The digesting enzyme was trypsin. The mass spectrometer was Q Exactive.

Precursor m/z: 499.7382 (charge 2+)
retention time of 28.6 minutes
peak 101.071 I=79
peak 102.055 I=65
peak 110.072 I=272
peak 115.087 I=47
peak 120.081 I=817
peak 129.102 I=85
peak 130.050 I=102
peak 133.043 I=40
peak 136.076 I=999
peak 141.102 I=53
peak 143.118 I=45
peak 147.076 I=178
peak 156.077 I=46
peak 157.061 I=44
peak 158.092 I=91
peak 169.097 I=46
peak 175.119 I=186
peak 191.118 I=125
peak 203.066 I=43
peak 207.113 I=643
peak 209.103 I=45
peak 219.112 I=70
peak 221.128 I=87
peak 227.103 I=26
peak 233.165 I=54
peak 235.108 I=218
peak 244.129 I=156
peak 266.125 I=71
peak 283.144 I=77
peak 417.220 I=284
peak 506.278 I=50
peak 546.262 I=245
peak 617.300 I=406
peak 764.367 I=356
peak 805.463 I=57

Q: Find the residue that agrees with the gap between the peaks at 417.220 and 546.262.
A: The gap amounts to 129.042; the matching residue is glutamate (E) at residue mass 129.043.

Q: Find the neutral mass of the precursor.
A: From (m/z − 1.00728) × 2 we get 997.462 Da.

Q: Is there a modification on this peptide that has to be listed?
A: No, nothing to report.

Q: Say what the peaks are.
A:
- y1 +R, 175.119
- y4 +GNA, 417.220
- y5 +E, 546.262
- y6 +A, 617.300
- y7 +F, 764.367
- b2 +AY, 235.108
- y1-NH3, 158.092
- a2, 207.113
- internal FA-CO, 191.118
- internal FA, 219.112
- imm E, 102.055
- imm F, 120.081
- imm Y, 136.076

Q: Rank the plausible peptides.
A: {"AYFAEGNAR": "confident"}

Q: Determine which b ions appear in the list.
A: b2.

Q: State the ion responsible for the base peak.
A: The peak at m/z 136.076 is assigned to imm Y, which represents the immonium ion of tyrosine.

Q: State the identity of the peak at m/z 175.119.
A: m/z: 175.119 | Ion: y1 | Description: the last residue (R), charge 1+

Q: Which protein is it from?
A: Allophycocyanin, beta subunit (apcF, O50209), residues 29 to 37.